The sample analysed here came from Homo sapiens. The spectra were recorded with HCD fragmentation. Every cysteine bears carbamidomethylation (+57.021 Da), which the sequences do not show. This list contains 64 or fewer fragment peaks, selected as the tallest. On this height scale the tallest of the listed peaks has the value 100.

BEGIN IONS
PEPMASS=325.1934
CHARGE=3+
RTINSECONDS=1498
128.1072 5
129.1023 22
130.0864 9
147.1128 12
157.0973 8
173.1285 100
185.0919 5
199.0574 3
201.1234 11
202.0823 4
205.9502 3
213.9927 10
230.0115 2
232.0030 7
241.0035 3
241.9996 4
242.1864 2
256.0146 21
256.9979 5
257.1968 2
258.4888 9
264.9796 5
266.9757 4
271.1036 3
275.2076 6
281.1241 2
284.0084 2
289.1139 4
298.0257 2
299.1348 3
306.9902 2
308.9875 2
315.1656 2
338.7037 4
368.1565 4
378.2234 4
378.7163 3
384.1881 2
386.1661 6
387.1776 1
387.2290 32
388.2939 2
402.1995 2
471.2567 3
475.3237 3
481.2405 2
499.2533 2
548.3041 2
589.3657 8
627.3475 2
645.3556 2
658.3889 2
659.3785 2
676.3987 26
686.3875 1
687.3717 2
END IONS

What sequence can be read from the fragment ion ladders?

Taking the precursor at m/z 325.1934 with its charge of 3+, we get a neutral mass of 972.558 Da.

y series (read from the C-terminus; start 19.018, water plus a proton):
y1 147.1128: +128.0950 = K
y2 275.2076: +128.0948 = K
y3 388.2939: +113.0863 = L/I
y4 475.3237: +87.0298 = S
y5 589.3657: +114.0420 = N
y6 676.3987: +87.0330 = S
Last y ion to MH+: 297.17 = residues left unassigned

b series, read from the N-terminus, beginning at a proton (1.007):
b2 201.1234: +200.1161 = maybe L/I + S, or T + V; order not shown
b? 499.2533: +298.1299 = residues left unassigned

Across the two ladders, b 201.1234 to the complement of y 676.3987: 97.05 = P

Putting the steps together: [200.1161]PSNSLKK. This is not a full sequence. Leu and Ile weigh the same, so both are written L.

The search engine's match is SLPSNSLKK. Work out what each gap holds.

200.1161 = SL (calculated 200.116)
Total: 972.560 Da calculated, 972.558 Da from the precursor.

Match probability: 99%
Peaks accounted for: y1-H2O at 129.1023; y1-NH3 at 130.0864; y1 at 147.1128; internal-PS-CO at 157.0973; a2 at 173.1285; internal-PS at 185.0919; b2 at 201.1234; internal-SN at 202.0823; internal-LK at 242.1864; y2-H2O at 257.1968; y7+++ at 258.4888; internal-SNS-H2O at 271.1036; y2 at 275.2076; internal-PSN-H2O at 281.1241; internal-SNS at 289.1139; internal-PSN at 299.1348; internal-NSL at 315.1656; y6++ at 338.7037; y7-H2O++ at 378.2234; y7-NH3++ at 378.7163; internal-PSNS at 386.1661; y7++ at 387.2290; y3 at 388.2939; internal-SNSL at 402.1995; a5 at 471.2567; y4 at 475.3237; b5-H2O at 481.2405; b5 at 499.2533; y5 at 589.3657; internal-PSNSLK at 627.3475; y6-H2O at 658.3889; y6-NH3 at 659.3785; y6 at 676.3987